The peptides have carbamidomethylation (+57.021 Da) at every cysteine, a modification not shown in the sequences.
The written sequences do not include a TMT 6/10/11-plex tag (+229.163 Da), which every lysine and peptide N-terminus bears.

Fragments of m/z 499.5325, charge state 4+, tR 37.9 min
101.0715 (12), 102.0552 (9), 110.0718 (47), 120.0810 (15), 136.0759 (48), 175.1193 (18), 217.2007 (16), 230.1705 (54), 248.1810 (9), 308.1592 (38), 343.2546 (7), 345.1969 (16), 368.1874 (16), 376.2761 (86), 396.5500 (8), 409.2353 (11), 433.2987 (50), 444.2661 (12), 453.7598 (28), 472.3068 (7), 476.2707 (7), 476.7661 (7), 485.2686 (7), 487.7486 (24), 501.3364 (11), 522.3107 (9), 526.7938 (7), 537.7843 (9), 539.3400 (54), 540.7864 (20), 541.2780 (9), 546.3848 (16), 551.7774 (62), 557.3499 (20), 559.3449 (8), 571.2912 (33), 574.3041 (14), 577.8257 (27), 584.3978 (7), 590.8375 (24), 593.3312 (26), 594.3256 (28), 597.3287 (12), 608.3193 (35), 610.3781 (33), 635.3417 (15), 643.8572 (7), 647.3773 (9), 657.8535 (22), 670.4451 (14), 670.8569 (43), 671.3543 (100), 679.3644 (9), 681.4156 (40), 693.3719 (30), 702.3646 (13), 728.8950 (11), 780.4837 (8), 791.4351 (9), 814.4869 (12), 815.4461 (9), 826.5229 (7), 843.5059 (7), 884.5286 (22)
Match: no confident match
Precursor neutral mass: 1994.101 Da

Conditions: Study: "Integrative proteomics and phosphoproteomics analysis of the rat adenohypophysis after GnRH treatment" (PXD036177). Source organism: Rattus norvegicus. Experimental condition: material: adenohypophysis; multiplexed conditions: negative control and GnRH (gonadorelin) treated. Digestion: trypsin. Tandem mass spectra were obtained on Q Exactive HF by means of HCD fragmentation.